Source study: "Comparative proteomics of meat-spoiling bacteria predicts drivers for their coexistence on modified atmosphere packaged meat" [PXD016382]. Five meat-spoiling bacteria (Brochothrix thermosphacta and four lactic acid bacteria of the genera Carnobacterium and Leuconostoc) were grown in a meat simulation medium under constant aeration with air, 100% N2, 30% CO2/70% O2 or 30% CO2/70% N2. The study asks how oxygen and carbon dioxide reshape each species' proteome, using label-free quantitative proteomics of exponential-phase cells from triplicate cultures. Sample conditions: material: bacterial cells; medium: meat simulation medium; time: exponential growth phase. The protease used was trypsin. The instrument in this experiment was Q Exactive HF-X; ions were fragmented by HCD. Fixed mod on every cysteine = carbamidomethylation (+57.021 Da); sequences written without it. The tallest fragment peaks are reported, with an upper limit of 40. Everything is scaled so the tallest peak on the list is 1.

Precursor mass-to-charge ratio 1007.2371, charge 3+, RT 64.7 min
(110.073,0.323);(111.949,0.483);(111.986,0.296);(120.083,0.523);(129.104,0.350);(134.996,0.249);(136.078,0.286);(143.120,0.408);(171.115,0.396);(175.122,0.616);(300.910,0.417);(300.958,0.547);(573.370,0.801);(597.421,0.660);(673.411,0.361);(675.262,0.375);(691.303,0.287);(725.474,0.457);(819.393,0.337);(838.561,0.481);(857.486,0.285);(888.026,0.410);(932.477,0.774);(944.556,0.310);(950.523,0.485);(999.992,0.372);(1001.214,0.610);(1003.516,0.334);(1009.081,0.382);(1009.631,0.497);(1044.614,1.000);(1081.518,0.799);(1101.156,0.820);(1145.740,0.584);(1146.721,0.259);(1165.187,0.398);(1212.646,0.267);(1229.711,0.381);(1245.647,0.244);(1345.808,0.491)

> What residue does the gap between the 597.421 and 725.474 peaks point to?
Spacing 128.053 -> glutamine (Q), residue mass 128.059.

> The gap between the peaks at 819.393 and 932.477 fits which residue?
Subtraction gives 113.084, which matches the residue mass of leucine or isoleucine (L/I) (113.084).

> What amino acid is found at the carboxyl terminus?
Residue: arginine (R).

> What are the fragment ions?
175.122 y1; 597.421 y5; 725.474 y6; 838.561 y7; 1145.740 y10; 573.370 y10 2+; 1345.808 y12; 673.411 y12 2+; 888.026 y16 2+; 944.556 y17 2+; 1009.081 y18 2+; 1044.614 y19 2+; 1101.156 y20 2+; 1165.187 y21 2+; 1229.711 y22 2+; 950.523 y25 3+; 171.115 b2; 691.303 b6; 819.393 b7; 932.477 b8; 1003.516 b9; 1245.647 b11; 143.120 a2; 1001.214 prec-H2O 3+; 110.073 immonium H; 120.083 immonium F

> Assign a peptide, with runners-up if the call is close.
AVFDEEKIAELSQTIAEHGLIQPIIVR (confident)